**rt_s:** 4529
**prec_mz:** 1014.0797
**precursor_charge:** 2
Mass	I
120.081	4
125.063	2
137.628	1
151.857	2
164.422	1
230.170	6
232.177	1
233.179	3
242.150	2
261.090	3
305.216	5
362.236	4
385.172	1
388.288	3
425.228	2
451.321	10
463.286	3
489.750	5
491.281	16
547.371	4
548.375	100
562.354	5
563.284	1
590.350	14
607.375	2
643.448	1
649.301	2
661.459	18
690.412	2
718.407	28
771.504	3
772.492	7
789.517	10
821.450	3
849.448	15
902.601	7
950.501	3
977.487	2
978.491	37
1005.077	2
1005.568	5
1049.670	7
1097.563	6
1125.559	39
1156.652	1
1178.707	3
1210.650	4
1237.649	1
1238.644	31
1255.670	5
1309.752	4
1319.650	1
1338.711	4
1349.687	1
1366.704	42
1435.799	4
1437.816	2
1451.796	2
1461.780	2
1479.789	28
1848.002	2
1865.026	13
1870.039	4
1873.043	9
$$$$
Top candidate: (tmtpro)-GEVQMEFIQLPK(tmtpro)
Match confidence: almost certain, 99%
Precursor error: +1.5 ppm
Intensity explained: 86%
Protein: Microtubule-associated protein 2 (Map2, P20357)
Residues: 1196-1207
Taxon: Mus musculus
Measured neutral mass: 2026.145 Da
Order taken from the database: none
Assignments: 451.32 (y1), 548.38 (y2), 661.46 (y3), 789.52 (y4), 902.60 (y5), 1049.67 (y6), 1178.71 (y7), 1309.75 (y8), 1437.82 (y9), 362.24 (b1), 491.28 (b2), 590.35 (b3), 718.41 (b4), 849.45 (b5), 978.49 (b6), 1125.56 (b7), 1238.64 (b8), 1366.70 (b9), 1479.79 (b10), 643.45 (y3-H2O), 771.50 (y4-H2O), 772.49 (y4-NH3), 1349.69 (b9-NH3), 1461.78 (b10-H2O), 463.29 (a2), 562.35 (a3), 690.41 (a4), 821.45 (a5), 950.50 (a6), 1097.56 (a7), 1210.65 (a8), 1338.71 (a9), 1451.80 (a10), 1005.08 (precursor-H2O++), 1005.57 (precursor-NH3++), 242.15 (internal IQ), 261.09 (internal ME), 120.08 (imm F), 305.22 (tag ion)

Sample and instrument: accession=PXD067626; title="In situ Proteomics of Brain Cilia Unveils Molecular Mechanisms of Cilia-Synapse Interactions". Derived from Mus musculus. Sample details: extract: streptavidin-enriched biotinylated proteins; fraction: fraction 7. Cleavage enzyme: trypsin. The experiment used HCD for fragmentation.